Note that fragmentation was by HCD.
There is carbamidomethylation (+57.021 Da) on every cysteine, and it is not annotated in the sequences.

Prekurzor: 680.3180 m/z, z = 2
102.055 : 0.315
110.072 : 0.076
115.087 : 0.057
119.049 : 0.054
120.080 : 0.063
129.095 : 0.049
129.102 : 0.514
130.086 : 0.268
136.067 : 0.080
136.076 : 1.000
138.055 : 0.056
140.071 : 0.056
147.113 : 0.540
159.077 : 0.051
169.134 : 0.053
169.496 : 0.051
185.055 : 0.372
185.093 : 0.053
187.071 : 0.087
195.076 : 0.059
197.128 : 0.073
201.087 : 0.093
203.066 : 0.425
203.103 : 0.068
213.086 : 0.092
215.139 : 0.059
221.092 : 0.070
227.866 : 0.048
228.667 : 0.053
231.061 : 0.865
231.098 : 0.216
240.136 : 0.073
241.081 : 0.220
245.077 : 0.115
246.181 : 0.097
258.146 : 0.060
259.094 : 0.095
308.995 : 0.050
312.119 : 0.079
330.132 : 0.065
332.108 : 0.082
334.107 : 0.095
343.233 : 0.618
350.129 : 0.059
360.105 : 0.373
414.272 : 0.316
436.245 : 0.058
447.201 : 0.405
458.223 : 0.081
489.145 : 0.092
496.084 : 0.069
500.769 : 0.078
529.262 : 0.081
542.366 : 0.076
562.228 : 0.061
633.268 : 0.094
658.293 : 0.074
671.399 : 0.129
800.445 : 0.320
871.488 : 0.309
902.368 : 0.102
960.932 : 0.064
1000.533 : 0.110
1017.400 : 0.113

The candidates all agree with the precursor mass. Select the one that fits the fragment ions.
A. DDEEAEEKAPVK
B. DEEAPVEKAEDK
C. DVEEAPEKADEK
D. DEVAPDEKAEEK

Answer: A
Looking at matched b and y ions, we get 15 for A, 2 for B, 1 for C and 2 for D.

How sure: 99%
Matched peaks:
- 102.055: imm. E
- 129.102: y_1-H2O
- 130.086: y_1-NH3
- 147.113: y_1
- 169.134: internal PV-CO
- 197.128: internal PV
- 201.087: internal EA
- 203.066: a_2
- 231.061: b_2
- 231.098: internal EE-CO
- 240.136: internal EK-H2O
- 241.081: internal EE-H2O
- 245.077: internal DE
- 246.181: y_2
- 258.146: internal EK
- 259.094: internal EE
- 312.119: internal EEA-H2O
- 330.132: internal EEA
- 332.108: a_3
- 343.233: y_3
- 360.105: b_3
- 414.272: y_4
- 436.245: y_8++
- 458.223: internal AEEK
- 489.145: b_4
- 500.769: y_9++
- 542.366: y_5
- 671.399: y_6
- 800.445: y_7
- 871.488: y_8
- 1000.533: y_9
- 1017.400: b_9